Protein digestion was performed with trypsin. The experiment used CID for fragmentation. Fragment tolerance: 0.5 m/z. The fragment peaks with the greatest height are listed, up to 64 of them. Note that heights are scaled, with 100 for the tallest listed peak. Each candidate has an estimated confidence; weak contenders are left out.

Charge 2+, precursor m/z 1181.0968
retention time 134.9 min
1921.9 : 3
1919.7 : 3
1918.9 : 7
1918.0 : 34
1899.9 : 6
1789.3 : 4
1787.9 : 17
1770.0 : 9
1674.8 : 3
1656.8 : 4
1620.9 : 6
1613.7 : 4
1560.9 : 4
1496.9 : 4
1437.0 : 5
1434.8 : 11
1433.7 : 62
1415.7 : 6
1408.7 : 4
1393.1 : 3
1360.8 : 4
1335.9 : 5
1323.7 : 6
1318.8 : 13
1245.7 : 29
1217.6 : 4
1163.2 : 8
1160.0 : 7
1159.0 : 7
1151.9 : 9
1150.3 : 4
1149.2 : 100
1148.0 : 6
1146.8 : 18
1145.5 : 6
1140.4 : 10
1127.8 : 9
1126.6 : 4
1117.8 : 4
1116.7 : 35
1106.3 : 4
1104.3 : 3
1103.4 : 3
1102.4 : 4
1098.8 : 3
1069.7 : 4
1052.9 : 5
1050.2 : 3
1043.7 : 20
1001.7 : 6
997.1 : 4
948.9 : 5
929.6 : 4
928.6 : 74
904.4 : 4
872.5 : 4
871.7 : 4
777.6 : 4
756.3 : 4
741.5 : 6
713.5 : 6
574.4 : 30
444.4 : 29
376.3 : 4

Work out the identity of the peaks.
928.6 = y7, 1433.7 = b11, 1116.7 = b8, 1918.0 = y16, 574.4 = y3, 444.4 = b2, 1245.7 = y10, 1043.7 = y8, 1787.9 = b15, 1318.8 = b10, 1434.8 = b11 iso1, 1770.0 = b15-H2O, 1918.9 = y16 iso1, 1001.7 = b7, 713.5 = a5, 1620.9 = y13, 741.5 = b5, 1415.7 = b11-H2O, 872.5 = b6, 1656.8 = b14-H2O, 1360.8 = y11, 929.6 = y7 iso1, 871.7 = y6, 1117.8 = b8 iso1, 376.3 = y1, 1674.8 = b14

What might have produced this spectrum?
[TMT6plex]-VDPSLMEDSDDGPSLPTK[TMT6plex], probability 0.99

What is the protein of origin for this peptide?
Protein RER1 (Rer1, Q9CQU3), residues 87 to 104.